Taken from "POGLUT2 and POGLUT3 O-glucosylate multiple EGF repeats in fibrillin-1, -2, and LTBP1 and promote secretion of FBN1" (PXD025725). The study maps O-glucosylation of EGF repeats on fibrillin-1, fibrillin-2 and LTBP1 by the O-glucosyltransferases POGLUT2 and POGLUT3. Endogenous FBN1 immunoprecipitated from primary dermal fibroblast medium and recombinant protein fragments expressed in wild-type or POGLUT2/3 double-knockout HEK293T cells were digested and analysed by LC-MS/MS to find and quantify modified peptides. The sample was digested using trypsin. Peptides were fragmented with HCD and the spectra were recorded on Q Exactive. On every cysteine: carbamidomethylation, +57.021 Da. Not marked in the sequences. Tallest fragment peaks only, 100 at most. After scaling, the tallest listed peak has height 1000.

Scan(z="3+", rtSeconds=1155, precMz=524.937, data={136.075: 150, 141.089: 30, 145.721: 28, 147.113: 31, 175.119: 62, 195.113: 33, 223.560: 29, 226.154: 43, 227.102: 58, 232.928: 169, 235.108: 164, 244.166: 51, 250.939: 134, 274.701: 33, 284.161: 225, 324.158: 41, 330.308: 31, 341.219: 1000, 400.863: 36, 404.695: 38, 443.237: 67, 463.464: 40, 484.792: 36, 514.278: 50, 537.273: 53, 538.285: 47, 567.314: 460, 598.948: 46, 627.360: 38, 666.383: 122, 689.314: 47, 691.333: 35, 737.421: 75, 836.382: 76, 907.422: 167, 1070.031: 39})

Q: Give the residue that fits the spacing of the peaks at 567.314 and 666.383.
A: That is a gap of 99.069, so it matches valine (V) (residue mass 99.068).

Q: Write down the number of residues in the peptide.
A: The peptide has 15 residues.

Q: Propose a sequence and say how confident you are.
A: {"TDKTADGFAVPEPPK": 0.99}

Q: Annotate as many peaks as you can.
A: 147.113 -> y1 | 195.113 -> int PP | 226.154 -> y2-H2O | 227.102 -> int PE | 244.166 -> y2 | 284.161 -> y5^2 | 324.158 -> int PEP | 341.219 -> y3 | 567.314 -> y5 | 666.383 -> y6 | 689.314 -> b7 | 737.421 -> y7 | 836.382 -> b8 | 907.422 -> b9

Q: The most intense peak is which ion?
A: You are looking at y3 at m/z 341.219, which corresponds to the last 3 residues (PPK), charge 1+.